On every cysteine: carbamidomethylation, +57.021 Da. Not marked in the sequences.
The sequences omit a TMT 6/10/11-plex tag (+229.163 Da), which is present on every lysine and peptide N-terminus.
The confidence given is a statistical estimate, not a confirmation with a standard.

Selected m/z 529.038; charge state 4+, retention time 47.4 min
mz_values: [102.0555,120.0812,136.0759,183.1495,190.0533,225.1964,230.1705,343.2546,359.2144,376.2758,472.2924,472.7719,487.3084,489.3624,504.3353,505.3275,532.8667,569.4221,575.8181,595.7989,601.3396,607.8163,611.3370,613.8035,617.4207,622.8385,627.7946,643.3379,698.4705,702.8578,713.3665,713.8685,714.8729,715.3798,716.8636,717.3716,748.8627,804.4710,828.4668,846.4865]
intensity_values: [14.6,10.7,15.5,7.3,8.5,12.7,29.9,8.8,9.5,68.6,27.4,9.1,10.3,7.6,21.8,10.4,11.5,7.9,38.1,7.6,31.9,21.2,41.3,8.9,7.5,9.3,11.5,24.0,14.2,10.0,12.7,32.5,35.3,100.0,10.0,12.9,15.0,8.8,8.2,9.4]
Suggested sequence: ELENLAAM[Oxidation]DLELQK + a sodium ion in place of a proton (+21.982 Da) (site open) [highly likely, 90%]
Protein: Secretogranin-1 (Chgb, O35314); Position in protein: 653-666; Precursor neutral mass: 2112.123 Da
Labelled peaks:
- b_4, 715.38
- y_1, 376.28
- y_9-CH4SO²⁺, 611.34
- y_8-CH4SO²⁺, 575.82
- b_3, 601.34
- cleaved tag, 230.17
- b_2, 472.29
- y_9²⁺, 643.34
- y_2, 504.34
- y_8²⁺, 607.82
- Imm-E, 102.06
- y_2-NH3, 487.31
- b_1, 359.21
- b_5, 828.47
- y_3, 617.42

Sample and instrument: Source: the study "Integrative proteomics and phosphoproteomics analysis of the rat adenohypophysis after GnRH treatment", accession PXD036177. The biological source of the sample is Rattus norvegicus. Recorded for this sample: material: adenohypophysis; multiplexed conditions: negative control and GnRH (gonadorelin) treated. Proteolysis was carried out with trypsin. The instrument in this experiment was Q Exactive HF; ions were fragmented by HCD.